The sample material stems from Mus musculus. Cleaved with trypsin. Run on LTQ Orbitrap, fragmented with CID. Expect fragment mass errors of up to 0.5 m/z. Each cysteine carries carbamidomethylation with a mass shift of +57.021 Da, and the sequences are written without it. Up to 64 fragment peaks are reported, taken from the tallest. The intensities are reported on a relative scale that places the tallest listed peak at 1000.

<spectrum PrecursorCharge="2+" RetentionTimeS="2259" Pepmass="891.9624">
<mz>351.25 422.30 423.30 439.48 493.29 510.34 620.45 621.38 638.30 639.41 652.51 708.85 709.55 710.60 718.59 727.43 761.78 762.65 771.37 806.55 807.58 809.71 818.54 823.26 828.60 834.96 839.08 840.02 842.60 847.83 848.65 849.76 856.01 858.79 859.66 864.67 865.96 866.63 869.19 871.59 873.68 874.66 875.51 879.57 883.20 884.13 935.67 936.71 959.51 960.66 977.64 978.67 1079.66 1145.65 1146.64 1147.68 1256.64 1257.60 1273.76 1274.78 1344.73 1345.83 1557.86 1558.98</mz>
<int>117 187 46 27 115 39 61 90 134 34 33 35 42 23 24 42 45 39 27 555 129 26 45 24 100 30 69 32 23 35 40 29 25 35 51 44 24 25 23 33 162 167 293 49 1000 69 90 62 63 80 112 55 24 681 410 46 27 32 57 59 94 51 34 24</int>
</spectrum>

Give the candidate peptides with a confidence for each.
QPAAAAQPLEPGPGPPER, probability 0.99

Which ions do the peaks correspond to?
652.51 [y6] | 709.55 [y7] | 806.55 [y8] | 935.67 [y9] | 1145.65 [y11] | 1273.76 [y12] | 1344.73 [y13] | 1557.86 [y16] | 439.48 [b5] | 510.34 [b6] | 638.30 [b7] | 848.65 [b9] | 977.64 [b10] | 1256.64 [y12-NH3] | 351.25 [b4-NH3] | 422.30 [b5-NH3] | 493.29 [b6-NH3] | 620.45 [b7-H2O] | 621.38 [b7-NH3] | 718.59 [b8-NH3] | 959.51 [b10-H2O] | 960.66 [b10-NH3] | 883.20 [parent-H2O^2] | 423.30 [b5-NH3 isotope] | 639.41 [b7 isotope] | 710.60 [y7 isotope] | 807.58 [y8 isotope] | 936.71 [y9 isotope] | 978.67 [b10 isotope] | 1146.64 [y11 isotope] | 1345.83 [y13 isotope] | 1558.98 [y16 isotope]

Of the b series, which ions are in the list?
b5, b6, b7, b9 and b10.